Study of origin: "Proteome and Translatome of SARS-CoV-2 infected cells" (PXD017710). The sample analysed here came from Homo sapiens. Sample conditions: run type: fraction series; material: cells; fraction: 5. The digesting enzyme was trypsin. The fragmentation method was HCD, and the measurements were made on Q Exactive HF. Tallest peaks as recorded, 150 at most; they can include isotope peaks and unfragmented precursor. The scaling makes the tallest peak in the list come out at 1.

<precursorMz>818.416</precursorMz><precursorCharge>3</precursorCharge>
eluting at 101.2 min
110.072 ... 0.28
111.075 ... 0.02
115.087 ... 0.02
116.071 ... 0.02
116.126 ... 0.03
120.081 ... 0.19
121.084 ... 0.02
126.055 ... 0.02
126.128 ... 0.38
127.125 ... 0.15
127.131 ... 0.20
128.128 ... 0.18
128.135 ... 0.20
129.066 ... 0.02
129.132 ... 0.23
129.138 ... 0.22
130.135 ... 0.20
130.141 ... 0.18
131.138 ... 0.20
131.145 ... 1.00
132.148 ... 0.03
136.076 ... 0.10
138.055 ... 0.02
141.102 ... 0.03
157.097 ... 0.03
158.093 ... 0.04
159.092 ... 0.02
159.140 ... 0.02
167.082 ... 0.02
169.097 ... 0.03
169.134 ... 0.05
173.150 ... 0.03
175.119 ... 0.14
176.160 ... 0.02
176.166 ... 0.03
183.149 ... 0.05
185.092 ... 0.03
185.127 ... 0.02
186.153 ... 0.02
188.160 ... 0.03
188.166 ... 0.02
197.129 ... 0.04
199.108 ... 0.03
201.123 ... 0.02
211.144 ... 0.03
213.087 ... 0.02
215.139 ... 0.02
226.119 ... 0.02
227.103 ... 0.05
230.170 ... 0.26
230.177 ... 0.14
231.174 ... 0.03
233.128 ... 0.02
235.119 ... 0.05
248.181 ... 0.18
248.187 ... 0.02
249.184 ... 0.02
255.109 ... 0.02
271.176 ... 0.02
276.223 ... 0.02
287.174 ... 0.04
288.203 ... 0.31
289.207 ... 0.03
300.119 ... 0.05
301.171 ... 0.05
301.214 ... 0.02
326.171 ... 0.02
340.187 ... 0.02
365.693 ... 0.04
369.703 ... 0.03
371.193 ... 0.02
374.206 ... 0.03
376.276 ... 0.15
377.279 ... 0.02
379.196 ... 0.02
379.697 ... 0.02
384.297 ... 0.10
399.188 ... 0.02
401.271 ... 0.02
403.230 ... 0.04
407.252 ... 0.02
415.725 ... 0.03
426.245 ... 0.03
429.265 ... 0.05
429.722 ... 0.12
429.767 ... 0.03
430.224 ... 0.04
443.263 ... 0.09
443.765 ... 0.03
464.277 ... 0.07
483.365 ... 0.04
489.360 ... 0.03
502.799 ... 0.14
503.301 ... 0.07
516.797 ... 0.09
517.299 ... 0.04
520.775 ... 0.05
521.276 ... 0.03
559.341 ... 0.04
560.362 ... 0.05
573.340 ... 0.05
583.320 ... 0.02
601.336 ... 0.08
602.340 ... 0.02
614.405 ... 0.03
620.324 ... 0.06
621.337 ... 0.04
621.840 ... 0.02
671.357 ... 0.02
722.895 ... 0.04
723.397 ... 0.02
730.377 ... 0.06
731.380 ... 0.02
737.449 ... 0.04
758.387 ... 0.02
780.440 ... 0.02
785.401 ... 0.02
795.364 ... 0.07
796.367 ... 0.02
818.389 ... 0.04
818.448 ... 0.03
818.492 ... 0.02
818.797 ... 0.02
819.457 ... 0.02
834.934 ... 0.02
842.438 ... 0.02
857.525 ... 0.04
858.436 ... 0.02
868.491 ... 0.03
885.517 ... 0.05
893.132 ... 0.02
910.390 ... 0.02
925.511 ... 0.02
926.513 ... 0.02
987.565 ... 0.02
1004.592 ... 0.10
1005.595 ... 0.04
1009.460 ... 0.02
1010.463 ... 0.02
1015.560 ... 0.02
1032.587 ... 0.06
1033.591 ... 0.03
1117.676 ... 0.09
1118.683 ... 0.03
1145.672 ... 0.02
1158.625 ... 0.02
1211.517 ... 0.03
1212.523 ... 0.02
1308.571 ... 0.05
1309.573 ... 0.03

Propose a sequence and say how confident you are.
#1 [TMT6plex]-GRPITMFIPSDVDNYDDIR (confidence 99%)

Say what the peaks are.
131.145 -> reporter ion, 126.128 -> reporter ion, 288.203 -> y2, 230.170 -> intact tag, 129.132 -> reporter ion, 129.138 -> reporter ion, 127.131 -> reporter ion, 128.135 -> reporter ion, 130.135 -> reporter ion, 131.138 -> reporter ion, 120.081 -> imm. F, 128.128 -> reporter ion, 130.141 -> reporter ion, 127.125 -> reporter ion, 175.119 -> y1, 1004.592 -> a7, 136.076 -> imm. Y, 443.263 -> b6^2+, 1117.676 -> a8, 516.797 -> b7^2+, 795.364 -> y6, 1032.587 -> b7, 573.340 -> b8^2+, 1308.571 -> y11, 300.119 -> int. PSD, 885.517 -> b6, 1005.595 -> a7 13C, 517.299 -> b7^2+ 13C, 737.449 -> b5-17, 857.525 -> a6, 158.093 -> y1-17, 403.230 -> y3, 722.895 -> b11^2+, 1033.591 -> b7 13C, 1118.683 -> a8 13C, 1309.573 -> y11 13C, 1211.517 -> y10, 868.491 -> b6-17, 132.148 -> reporter ion 13C, 443.765 -> b6^2+ 13C, 289.207 -> y2 13C, 231.174 -> intact tag 13C, 723.397 -> b11^2+ 13C, 1145.672 -> b8, 910.390 -> y7, 1015.560 -> b7-17, 121.084 -> imm. F 13C, 271.176 -> y2-17, 1010.463 -> y8 13C, 796.367 -> y6 13C, 399.188 -> int. PSDV, 1009.460 -> y8, 1212.523 -> y10 13C

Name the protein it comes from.
Echinoderm microtubule-associated protein-like 4 (EML4, Q9HC35), residues 233 to 251.